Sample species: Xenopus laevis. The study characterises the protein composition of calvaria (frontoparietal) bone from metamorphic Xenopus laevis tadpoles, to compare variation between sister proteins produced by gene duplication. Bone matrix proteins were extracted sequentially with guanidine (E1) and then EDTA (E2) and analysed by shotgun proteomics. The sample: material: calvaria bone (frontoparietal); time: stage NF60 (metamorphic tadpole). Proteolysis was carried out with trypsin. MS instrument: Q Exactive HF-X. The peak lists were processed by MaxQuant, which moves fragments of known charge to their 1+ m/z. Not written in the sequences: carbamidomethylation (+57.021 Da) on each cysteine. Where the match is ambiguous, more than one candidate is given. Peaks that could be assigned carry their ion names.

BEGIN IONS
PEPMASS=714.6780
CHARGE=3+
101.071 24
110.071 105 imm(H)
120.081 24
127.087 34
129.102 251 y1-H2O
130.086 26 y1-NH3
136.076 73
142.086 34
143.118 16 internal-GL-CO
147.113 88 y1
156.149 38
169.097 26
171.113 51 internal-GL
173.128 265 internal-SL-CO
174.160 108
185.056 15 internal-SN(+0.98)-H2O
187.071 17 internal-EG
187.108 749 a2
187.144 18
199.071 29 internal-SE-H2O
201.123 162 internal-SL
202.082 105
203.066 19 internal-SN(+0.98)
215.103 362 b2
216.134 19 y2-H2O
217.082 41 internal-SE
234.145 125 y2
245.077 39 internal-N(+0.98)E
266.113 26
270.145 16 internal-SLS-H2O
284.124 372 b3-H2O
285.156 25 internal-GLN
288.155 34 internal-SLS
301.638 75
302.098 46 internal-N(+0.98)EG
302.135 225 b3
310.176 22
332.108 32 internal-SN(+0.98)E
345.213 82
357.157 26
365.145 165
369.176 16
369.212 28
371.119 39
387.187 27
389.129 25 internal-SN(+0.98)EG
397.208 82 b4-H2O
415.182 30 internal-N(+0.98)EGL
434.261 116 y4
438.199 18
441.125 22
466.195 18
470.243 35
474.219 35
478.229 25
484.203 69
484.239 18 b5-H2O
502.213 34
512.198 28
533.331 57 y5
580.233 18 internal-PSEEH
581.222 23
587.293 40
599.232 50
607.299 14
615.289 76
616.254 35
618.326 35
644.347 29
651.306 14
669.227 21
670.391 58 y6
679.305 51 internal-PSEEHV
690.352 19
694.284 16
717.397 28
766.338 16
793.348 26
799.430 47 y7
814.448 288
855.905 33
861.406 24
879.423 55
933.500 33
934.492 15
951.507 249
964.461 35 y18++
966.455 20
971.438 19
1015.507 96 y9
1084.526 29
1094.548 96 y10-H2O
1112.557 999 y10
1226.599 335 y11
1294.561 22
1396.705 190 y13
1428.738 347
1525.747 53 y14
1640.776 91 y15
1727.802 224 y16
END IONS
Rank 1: DVSLSN(+0.98)EGLNPSEEHVSISK (98%)
Modified residues: deamidation on N6; Formula: C89H144N24O37; Monoisotopic mass: 2141.0124 Da; Precursor error: -0.1 ppm; Share of listed intensity explained: 67%; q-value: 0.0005; Precursor neutral mass: 2141.012 Da; Residues whose order the peaks leave open: D1-V2, G8-L9, S12-E13, S17-I18